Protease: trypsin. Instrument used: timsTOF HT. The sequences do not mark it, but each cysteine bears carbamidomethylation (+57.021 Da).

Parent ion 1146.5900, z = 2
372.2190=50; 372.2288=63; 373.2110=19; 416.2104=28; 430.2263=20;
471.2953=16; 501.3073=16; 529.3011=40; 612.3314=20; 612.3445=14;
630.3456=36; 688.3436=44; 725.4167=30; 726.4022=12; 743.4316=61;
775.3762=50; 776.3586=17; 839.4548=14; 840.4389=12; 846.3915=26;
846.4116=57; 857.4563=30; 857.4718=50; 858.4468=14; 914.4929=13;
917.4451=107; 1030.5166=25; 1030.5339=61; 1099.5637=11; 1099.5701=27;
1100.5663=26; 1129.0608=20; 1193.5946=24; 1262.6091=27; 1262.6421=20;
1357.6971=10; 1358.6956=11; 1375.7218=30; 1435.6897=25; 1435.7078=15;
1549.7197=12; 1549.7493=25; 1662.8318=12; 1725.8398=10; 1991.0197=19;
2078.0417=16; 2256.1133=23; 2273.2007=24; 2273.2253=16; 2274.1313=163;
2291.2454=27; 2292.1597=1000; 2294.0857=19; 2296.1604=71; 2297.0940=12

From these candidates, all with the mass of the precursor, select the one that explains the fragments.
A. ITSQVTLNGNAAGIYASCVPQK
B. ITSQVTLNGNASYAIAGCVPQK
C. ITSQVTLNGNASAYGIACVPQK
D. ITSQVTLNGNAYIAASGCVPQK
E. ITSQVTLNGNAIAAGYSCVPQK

Choice D (ITSQVTLNGNAYIAASGCVPQK). b and y ions with a match: 16 for A, 17 for B, 16 for C, 22 for D and 16 for E.

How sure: 99%
Assignments: 372.2288 (y3) | 430.2263 (b4) | 471.2953 (y4) | 529.3011 (b5) | 612.3314 (b6-H2O) | 630.3456 (b6) | 688.3436 (y6) | 725.4167 (b7-H2O) | 726.4022 (b7-NH3) | 743.4316 (b7) | 775.3762 (y7) | 839.4548 (b8-H2O) | 840.4389 (b8-NH3) | 846.4116 (y8) | 857.4718 (b8) | 914.4929 (b9) | 917.4451 (y9) | 1030.5166 (y20-H2O²⁺) | 1030.5339 (y10) | 1099.5701 (b11) | 1100.5663 (b11 M+1) | 1193.5946 (y11) | 1262.6421 (b12) | 1357.6971 (b13-H2O) | 1358.6956 (b13-NH3) | 1375.7218 (b13) | 1435.7078 (y14) | 1549.7493 (y15) | 1662.8318 (y16) | 1991.0197 (y19) | 2078.0417 (y20) | 2292.1597 (precursor)